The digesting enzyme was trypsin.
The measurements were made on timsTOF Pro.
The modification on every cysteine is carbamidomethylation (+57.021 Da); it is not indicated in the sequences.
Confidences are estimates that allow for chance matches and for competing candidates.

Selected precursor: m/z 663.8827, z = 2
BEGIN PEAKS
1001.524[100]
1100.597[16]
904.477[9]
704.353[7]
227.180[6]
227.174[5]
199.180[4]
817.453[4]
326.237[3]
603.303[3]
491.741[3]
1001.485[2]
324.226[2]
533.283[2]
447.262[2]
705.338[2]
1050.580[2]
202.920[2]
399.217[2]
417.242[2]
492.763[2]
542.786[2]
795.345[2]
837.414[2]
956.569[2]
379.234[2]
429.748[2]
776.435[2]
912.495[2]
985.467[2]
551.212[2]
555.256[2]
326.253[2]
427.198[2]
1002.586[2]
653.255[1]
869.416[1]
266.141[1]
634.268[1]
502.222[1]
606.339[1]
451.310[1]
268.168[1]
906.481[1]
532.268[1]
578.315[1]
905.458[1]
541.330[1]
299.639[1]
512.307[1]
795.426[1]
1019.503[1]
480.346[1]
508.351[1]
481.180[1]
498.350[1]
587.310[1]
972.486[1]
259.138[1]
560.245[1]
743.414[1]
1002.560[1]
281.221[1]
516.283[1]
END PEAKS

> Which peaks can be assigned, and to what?
417.242 y3 +RLE
532.268 y4 +D
603.303 y5 +A
704.353 y6 +T
817.453 y7 +L
904.477 y8 +S
1001.524 y9 +P
1100.597 y10 +V
227.174 b2 +LL
326.237 b3 +V
199.180 a2

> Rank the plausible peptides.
{"LLVPSLTADRLE": "confident, 99%"}

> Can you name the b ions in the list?
b2 and b3.

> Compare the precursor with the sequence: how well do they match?
The expected m/z is 663.8850, making the error -3.5 ppm.

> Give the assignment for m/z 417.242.
m/z 417.242 is assigned as y3, that is, the last 3 residues (RLE), charge 1+.